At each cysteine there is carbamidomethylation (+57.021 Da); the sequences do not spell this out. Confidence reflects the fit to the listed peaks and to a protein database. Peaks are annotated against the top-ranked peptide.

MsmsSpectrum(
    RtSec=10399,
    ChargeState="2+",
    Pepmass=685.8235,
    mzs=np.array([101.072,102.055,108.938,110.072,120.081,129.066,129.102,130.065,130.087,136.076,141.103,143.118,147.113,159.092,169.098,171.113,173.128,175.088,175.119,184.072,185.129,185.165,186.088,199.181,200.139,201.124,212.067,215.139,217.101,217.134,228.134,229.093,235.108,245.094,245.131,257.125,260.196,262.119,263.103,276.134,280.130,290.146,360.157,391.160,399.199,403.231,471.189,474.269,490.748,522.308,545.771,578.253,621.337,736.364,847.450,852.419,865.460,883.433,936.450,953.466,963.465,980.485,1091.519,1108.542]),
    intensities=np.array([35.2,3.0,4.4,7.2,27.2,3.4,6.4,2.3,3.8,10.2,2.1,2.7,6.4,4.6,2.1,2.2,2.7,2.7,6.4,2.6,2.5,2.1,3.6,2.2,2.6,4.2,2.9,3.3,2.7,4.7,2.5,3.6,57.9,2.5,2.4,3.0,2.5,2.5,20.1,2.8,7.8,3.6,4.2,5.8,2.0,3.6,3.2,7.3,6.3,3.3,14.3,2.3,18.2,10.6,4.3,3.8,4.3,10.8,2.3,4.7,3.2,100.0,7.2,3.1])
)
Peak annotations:
| m/z | ion |
|---|---|
| 290.146 | y2 |
| 403.231 | y3 |
| 474.269 | y4 |
| 621.337 | y5 |
| 736.364 | y6 |
| 883.433 | y7 |
| 980.485 | y8 |
| 490.748 | y8++ |
| 1108.542 | y9 |
| 263.103 | b2 |
| 391.160 | b3 |
| 963.465 | y8-NH3 |
| 1091.519 | y9-NH3 |
| 545.771 | y9-H2O++ |
| 245.094 | b2-H2O |
| 471.189 | b4-NH3 |
| 235.108 | a2 |
| 185.129 | int(AL) |
| 217.134 | int(PF-CO) |
| 245.131 | int(PF) |
| 276.134 | int(FQ) |
| 360.157 | int(PFD) |
| 101.072 | Imm-Q |
| 120.081 | Imm-F |
Shortlist:
  DFQPFDFALRD (near certain)
Modifications: none
Elemental formula: C64H87N15O19
Precursor mass error: +1.6 ppm
Explained intensity: 71%
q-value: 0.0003
Organism: Gallus gallus
Likely co-fragmented peptide: GAQAAIVVYDITNTDTFVR (3+), giving b2 129.066, y1 175.119, b3 257.125, b5 399.199, y4 522.308, y7 852.419, y8 953.466

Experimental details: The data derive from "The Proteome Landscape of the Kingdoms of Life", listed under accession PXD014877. Experimental condition: organism: Gallus gallus; fraction: high-pH fraction 7. The proteins were cleaved with trypsin. Instrument: Q Exactive; fragmentation: HCD.